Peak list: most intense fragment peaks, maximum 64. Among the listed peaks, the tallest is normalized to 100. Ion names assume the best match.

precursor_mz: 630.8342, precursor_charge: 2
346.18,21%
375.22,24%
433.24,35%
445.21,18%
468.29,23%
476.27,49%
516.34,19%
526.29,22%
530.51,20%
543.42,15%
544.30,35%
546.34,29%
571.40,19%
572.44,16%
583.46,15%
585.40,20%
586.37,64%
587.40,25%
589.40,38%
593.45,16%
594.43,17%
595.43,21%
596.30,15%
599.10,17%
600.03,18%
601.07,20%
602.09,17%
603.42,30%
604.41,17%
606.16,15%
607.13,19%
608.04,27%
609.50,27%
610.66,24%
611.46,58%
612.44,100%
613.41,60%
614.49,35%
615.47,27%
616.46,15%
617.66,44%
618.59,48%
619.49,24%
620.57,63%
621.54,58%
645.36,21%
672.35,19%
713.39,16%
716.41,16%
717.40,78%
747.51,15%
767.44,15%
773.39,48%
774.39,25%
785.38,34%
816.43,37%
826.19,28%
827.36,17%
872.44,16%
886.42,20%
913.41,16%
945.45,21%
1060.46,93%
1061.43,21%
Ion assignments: [(375.22, "y3"), (445.21, "b4"), (476.27, "y4"), (526.29, "b5-H2O"), (544.30, "b5"), (589.40, "y5"), (672.35, "b6"), (717.40, "y6"), (767.44, "b7-H2O"), (785.38, "b7"), (816.43, "y7"), (886.42, "b8"), (945.45, "y8"), (1060.46, "y9"), (1061.43, "y9 M+1")]
First choice: SLDEVQLTLDK
Confidence: 99%
Mods: none | Mass error: -5.6 ppm | Observed mass: 1259.654 Da | Residues the ladder does not order: S1-L2, L9-K11

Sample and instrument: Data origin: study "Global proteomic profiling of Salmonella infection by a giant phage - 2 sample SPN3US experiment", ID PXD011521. Proteolysis was carried out with trypsin. The mass spectrometer was LTQ Orbitrap Velos. MS2 resolution: low (0.5 m/z tolerance).